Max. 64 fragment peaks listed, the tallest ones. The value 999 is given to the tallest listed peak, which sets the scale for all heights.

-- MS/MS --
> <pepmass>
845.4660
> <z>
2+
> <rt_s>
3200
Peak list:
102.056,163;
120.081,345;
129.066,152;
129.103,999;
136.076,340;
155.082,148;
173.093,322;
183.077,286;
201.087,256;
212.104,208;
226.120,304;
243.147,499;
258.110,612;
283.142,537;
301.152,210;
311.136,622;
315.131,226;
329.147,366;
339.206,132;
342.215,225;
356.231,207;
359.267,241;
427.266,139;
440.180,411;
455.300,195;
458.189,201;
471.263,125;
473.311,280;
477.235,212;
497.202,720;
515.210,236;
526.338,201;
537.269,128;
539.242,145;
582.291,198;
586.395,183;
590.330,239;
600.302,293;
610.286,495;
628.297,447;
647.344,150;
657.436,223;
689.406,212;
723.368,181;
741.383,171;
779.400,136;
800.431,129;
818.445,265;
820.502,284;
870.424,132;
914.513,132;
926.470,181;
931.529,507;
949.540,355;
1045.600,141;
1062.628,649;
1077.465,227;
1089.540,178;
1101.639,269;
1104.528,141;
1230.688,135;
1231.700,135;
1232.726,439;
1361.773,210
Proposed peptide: EAGAEGIIEYALNKVI
Confidence: 99%
Mods: none; Chemical formula: C76H124N18O25; Cleavages seen: 12 of 15; Source protein: ATP phosphoribosyltransferase (hisG, P62364); Position in protein: 278-293; Protein's organism: Nitratidesulfovibrio vulgaris
Marked peaks: a1 102.056, int AG 129.066, imm(Y) 136.076, a2 173.093, b2-H2O 183.077, b2 201.087, int NK 243.147, b3 258.110, a4 301.152, b4-H2O 311.136, int GAEG 315.131, b4 329.147, int NKV 342.215, int LNK 356.231, y3 359.267, int ALNK 427.266, b5-H2O 440.180, y4-H2O 455.300, b5 458.189, y4 473.311, int IEYA 477.235, b6-H2O 497.202, b6 515.210, y5 586.395, a7 600.302, b7-H2O 610.286, b7 628.297, y6 657.436, b8-H2O 723.368, b8 741.383, y7 820.502, b9 870.424, y8-H2O 931.529, y8 949.540, y9-NH3 1045.600, y9 1062.628, b11 1104.528, y11 1232.726, y12 1361.773
Looks chimeric with: EPSFGPAYNNLALAYFELGDFAK [z=3] - y5 537.269, y7 779.400, y8 926.470, b10 1077.465

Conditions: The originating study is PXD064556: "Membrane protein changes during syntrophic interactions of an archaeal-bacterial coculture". Organisms in this study: Nitratidesulfovibrio vulgaris str. Hildenborough and Methanococcus maripaludis S2. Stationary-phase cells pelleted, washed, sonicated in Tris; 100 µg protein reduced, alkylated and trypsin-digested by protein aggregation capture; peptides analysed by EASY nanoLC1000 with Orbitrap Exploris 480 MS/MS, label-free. The sample: material: whole cells; medium: CCMA medium, anaerobic, 37 °C; time: stationary phase. For digestion, trypsin was used. Fragment spectra were generated by HCD and measured on Orbitrap Exploris 480.